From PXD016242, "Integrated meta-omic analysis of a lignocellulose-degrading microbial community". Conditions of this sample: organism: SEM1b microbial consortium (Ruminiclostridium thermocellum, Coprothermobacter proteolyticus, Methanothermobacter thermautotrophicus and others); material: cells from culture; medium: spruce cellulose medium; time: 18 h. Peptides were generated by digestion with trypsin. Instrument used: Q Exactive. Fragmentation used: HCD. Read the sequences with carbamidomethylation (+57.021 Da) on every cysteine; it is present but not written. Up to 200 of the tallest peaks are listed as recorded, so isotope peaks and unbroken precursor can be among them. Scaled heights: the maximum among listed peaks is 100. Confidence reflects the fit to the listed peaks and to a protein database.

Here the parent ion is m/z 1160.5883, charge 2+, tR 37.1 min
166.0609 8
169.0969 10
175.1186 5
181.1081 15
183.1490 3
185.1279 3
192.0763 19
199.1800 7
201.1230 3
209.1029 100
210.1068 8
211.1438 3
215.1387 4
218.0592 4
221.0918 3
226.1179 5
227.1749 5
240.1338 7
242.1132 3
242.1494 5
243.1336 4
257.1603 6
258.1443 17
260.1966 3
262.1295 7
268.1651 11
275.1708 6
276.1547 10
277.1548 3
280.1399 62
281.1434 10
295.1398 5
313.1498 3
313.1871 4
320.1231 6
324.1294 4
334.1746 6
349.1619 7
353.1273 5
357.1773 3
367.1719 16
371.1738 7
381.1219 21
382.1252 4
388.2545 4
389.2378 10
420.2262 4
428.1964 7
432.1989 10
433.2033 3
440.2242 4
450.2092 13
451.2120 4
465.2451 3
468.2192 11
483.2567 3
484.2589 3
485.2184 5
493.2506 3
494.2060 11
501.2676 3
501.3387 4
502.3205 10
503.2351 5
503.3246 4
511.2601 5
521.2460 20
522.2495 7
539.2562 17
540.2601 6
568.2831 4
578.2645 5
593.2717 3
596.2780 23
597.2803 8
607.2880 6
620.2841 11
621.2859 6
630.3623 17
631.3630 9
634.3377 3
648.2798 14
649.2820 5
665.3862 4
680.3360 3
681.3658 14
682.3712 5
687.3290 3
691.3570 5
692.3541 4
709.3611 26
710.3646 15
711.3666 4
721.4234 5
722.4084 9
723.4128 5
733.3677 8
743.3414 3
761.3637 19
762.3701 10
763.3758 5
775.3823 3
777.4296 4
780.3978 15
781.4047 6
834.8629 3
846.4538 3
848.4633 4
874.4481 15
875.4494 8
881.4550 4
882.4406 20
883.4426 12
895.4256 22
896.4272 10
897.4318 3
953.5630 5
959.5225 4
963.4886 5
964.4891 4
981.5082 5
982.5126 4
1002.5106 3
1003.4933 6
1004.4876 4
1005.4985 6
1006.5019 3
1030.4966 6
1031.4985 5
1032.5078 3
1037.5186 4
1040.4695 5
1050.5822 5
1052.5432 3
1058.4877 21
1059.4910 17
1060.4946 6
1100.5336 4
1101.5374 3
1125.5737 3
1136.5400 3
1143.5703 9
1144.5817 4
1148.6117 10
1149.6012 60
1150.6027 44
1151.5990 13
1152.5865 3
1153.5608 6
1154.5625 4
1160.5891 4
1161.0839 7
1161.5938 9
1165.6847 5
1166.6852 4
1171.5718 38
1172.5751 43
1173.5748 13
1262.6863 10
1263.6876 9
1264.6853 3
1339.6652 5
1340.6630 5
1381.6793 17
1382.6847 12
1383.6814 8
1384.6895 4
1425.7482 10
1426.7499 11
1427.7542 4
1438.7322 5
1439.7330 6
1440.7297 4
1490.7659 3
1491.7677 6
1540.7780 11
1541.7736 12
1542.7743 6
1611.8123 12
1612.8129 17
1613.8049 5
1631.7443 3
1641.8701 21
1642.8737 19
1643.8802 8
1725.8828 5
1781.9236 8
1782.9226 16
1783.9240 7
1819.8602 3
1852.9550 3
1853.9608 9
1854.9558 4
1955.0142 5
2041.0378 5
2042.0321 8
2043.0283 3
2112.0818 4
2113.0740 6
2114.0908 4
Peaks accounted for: 276.1547 = y2 +Q[Deamidated]K, 389.2378 = y3 +I, 502.3205 = y4 +L, 665.3862 = y5 +Y, 722.4084 = y6 +G, 882.4406 = y7 +C, 981.5082 = y8 +V, 1052.5432 = y9 +A, 1149.6012 = y10 +P, 1262.6863 = y11 +L, 1425.7482 = y12 +Y, 1540.7780 = y13 +D, 1611.8123 = y14 +A, 1781.9236 = y16 +GL, 1852.9550 = y17 +A, 2041.0378 = y19 +ST, 2112.0818 = y20 +A, 209.1029 = b2 +AH, 280.1399 = b3 +A, 367.1719 = b4 +S, 468.2192 = b5 +T, 539.2562 = b6 +A, 596.2780 = b7 +G, 709.3611 = b8 +L, 780.3978 = b9 +A, 895.4256 = b10 +D, 1058.4877 = b11 +Y, 1171.5718 = b12 +L, 1339.6652 = b14 +PA, 1438.7322 = b15 +V, 258.1443 = y2-H2O, 262.1295 = b3-H2O, 349.1619 = b4-H2O, 450.2092 = b5-H2O, 521.2460 = b6-H2O, 578.2645 = b7-H2O, 691.3570 = b8-H2O, 1040.4695 = b11-H2O, 1153.5608 = b12-H2O, 181.1081 = a2, 440.2242 = a5, 511.2601 = a6, 568.2831 = a7, 681.3658 = a8, 1030.4966 = a11, 1143.5703 = a12, 1160.5891 = parent++, 169.0969 = int PA, 183.1490 = int LP-CO, 185.1279 = int LA, 199.1800 = int LI-CO, 211.1438 = int LP, 215.1387 = int IQ[Deamidated]-CO, 218.0592 = int CG, 221.0918 = int GY, 227.1749 = int LI, 242.1494 = int AGL, 243.1336 = int IQ[Deamidated], 268.1651 = int PAV, 277.1548 = int YL, 313.1871 = int AGLA, 334.1746 = int GYL, 357.1773 = int GLAD, 381.1219 = int CGY, 428.1964 = int PAVC, 485.2184 = int PAVCG, 494.2060 = int CGYL, 648.2798 = int PAVCGY, 210.1068 = b2 isotope, 281.1434 = b3 isotope, 382.1252 = int CGY isotope, 451.2120 = b5-H2O isotope, 503.3246 = y4 isotope, 522.2495 = b6-H2O isotope, 540.2601 = b6 isotope, 597.2803 = b7 isotope, 649.2820 = int PAVCGY isotope, 682.3712 = a8 isotope, 692.3541 = b8-H2O isotope, 710.3646 = b8 isotope, 711.3666 = b8 2nd isotope, 723.4128 = y6 isotope, 781.4047 = b9 isotope, 883.4426 = y7 isotope, 896.4272 = b10 isotope, 897.4318 = b10 2nd isotope, 982.5126 = y8 isotope, 1031.4985 = a11 isotope, 1032.5078 = a11 2nd isotope, 1059.4910 = b11 isotope, 1060.4946 = b11 2nd isotope, 1144.5817 = a12 isotope, 1150.6027 = y10 isotope, 1151.5990 = y10 2nd isotope, 1154.5625 = b12-H2O isotope, 1161.0839 = parent++ isotope, 1161.5938 = parent++ 2nd isotope, 1172.5751 = b12 isotope, 1173.5748 = b12 2nd isotope, 1263.6876 = y11 isotope, 1264.6853 = y11 2nd isotope, 1340.6630 = b14 isotope, 1426.7499 = y12 isotope, 1427.7542 = y12 2nd isotope, 1439.7330 = b15 isotope, 1440.7297 = b15 2nd isotope, 1541.7736 = y13 isotope, 1542.7743 = y13 2nd isotope, 1612.8129 = y14 isotope, 1613.8049 = y14 2nd isotope, 1782.9226 = y16 isotope, 1783.9240 = y16 2nd isotope, 2042.0321 = y19 isotope, 2043.0283 = y19 2nd isotope, 2113.0740 = y20 isotope, 2114.0908 = y20 2nd isotope
Peptide: AHASTAGLADYLPAVCGYLIQ[Deamidated]K (uncertain)